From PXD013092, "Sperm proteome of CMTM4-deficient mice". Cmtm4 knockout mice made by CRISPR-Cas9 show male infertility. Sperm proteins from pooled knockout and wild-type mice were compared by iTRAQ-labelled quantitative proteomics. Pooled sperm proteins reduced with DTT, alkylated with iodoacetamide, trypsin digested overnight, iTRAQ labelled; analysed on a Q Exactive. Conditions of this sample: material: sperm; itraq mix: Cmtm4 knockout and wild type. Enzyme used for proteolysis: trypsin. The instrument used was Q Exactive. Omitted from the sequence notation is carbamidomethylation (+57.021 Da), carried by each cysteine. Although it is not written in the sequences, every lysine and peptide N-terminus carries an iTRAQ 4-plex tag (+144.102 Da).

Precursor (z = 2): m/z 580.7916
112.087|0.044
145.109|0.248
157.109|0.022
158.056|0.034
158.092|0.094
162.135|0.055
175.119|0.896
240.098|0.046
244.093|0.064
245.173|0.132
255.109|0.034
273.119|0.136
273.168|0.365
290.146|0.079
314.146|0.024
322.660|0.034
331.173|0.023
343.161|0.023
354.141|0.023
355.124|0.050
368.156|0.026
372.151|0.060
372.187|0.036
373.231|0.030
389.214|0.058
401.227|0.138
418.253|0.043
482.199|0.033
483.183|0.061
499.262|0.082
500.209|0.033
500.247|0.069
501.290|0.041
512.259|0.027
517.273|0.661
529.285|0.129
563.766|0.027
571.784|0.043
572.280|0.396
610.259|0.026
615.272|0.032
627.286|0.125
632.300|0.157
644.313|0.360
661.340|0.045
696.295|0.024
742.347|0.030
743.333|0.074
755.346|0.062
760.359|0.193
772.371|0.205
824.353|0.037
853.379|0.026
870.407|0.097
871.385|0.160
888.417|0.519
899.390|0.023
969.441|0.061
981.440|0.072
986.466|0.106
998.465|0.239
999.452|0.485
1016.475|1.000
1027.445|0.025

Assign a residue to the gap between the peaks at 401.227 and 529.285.
A difference of 128.058 is observed; it matches glutamine (Q), residue mass 128.059.

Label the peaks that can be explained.
- 175.119: y1+
- 290.146: y2+
- 389.214: y3+
- 517.273: y4+
- 632.300: y5+
- 760.359: y6+
- 888.417: y7+
- 273.168: b1+
- 401.227: b2+
- 529.285: b3+
- 644.313: b4+
- 772.371: b5+
- 986.466: b7+
- 157.109: y1-H2O+
- 158.092: y1-NH3+
- 273.119: y2-NH3+
- 372.187: y3-NH3+
- 499.262: y4-H2O+
- 500.247: y4-NH3+
- 615.272: y5-NH3+
- 742.347: y6-H2O+
- 743.333: y6-NH3+
- 870.407: y7-H2O+
- 871.385: y7-NH3+
- 512.259: b3-NH3+
- 627.286: b4-NH3+
- 755.346: b5-NH3+
- 969.441: b7-NH3+
- 245.173: a1+
- 373.231: a2+
- 501.290: a3+
- 571.784: prec-H2O++
- 572.280: prec-NH3++
- 244.093: QD internal
- 343.161: DQV internal
- 372.151: QQD internal
- 500.209: QQDQ internal
- 112.087: imm(R-NH3)
- 145.109: whole tag

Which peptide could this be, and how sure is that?
QQQDQVDR
Conf.: 99%
Competing matches: none found

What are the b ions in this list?
b1, b2, b3, b4, b5 and b7.

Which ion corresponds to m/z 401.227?
The ion b2+ gives the peak at m/z 401.227; it corresponds to the first 2 residues (QQ), charge 1+.